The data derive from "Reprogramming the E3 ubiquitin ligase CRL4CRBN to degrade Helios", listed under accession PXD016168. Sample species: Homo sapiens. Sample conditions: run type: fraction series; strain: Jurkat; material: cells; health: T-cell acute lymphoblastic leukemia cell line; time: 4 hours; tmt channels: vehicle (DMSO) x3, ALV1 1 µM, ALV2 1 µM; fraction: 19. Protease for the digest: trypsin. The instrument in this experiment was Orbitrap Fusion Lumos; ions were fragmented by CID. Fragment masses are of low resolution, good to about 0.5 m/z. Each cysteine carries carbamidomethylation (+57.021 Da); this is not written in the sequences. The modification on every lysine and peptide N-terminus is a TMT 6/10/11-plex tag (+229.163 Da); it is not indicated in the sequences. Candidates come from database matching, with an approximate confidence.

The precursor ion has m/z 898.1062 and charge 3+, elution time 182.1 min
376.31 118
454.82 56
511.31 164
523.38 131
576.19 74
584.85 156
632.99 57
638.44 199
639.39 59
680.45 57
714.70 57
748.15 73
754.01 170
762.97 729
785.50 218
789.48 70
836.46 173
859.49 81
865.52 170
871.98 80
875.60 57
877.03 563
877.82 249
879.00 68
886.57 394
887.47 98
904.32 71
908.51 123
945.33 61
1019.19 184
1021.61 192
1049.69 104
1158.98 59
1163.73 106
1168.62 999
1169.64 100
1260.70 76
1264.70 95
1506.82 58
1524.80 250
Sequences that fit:
1) SAYENNLM[+15.9949]PYTNYTFDFK | 0.99
PTMs: oxidation on M8
Chemical formula: C118[13C]8H180N24[15N]2O37S
Calculated mass: 2691.2933 Da
Matched intensity: 75%
Source protein: CCR4-NOT transcription complex subunit 6-like (CNOT6L, Q96LI5)
Residues: 468-485
What each peak is: 376.31 (y(1)) | 454.82 (b(6)++) | 511.31 (b(7)++) | 523.38 (y(2)) | 584.85 (b(8)++) | 632.99 (y(8)++) | 638.44 (y(3)) | 639.39 (y(3) 13C) | 680.45 (b(4)) | 754.01 (y(10)-H2O++) | 762.97 (y(10)++) | 785.50 (y(4)) | 836.46 (y(11)++) | 886.57 (y(5)) | 887.47 (y(5) 13C) | 904.32 (b(13)++) | 908.51 (b(6)) | 1019.19 (b(15)-H2O++) | 1021.61 (b(7)) | 1049.69 (y(6)) | 1158.98 (b(17)++) | 1163.73 (y(7)) | 1168.62 (b(8)) | 1169.64 (b(8) 13C) | 1264.70 (y(8)) | 1506.82 (y(10)-H2O) | 1524.80 (y(10))